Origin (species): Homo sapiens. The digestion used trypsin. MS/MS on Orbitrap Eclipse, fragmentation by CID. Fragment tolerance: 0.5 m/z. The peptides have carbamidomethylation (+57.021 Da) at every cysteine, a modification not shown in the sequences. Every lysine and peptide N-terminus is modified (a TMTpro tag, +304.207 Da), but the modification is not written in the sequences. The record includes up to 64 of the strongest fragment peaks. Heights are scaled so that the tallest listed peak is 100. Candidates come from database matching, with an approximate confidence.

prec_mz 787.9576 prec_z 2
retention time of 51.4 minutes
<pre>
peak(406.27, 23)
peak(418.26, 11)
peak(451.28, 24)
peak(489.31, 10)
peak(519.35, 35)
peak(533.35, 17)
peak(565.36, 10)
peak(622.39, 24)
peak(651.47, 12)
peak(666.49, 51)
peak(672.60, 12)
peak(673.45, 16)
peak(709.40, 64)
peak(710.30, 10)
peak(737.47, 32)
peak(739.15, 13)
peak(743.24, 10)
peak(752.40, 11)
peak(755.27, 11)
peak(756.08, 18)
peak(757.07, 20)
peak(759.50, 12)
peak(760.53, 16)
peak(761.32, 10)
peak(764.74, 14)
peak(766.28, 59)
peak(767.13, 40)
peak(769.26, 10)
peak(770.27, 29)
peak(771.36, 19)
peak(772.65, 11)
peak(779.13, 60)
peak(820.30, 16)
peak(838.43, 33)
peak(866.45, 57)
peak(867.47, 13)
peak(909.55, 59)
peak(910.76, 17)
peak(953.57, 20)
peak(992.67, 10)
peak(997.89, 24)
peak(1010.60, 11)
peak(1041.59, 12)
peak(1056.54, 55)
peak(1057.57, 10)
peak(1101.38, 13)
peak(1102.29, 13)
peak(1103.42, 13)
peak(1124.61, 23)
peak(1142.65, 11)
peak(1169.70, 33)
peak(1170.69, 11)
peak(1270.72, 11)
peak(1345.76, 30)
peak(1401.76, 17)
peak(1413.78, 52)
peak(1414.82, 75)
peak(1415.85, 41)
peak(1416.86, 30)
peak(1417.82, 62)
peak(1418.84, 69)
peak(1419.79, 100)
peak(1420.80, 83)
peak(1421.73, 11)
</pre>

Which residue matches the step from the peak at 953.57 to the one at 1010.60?
Between the peaks lies a gap of 57.03, matching glycine (G), for which the residue mass is 57.02.

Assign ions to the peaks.
y1 +K	451.28
y2 +N	565.36
y3 +G	622.39
y4 +S	709.40
y5 +E	838.43
y6 +A	909.55
y7 +F	1056.54
y8 +L	1169.70
b1 +T	406.27
b2 +L	519.35
b3 +F	666.49
b4 +A	737.47
b5 +E	866.45
b6 +S	953.57
b7 +G	1010.60
b8 +N	1124.61
precursor-18^2	779.13
y4 isotope	710.30
b5 isotope	867.47
y7 isotope	1057.57
y8 isotope	1170.69

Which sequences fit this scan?
TLFAESGNK
Probability correct: 99%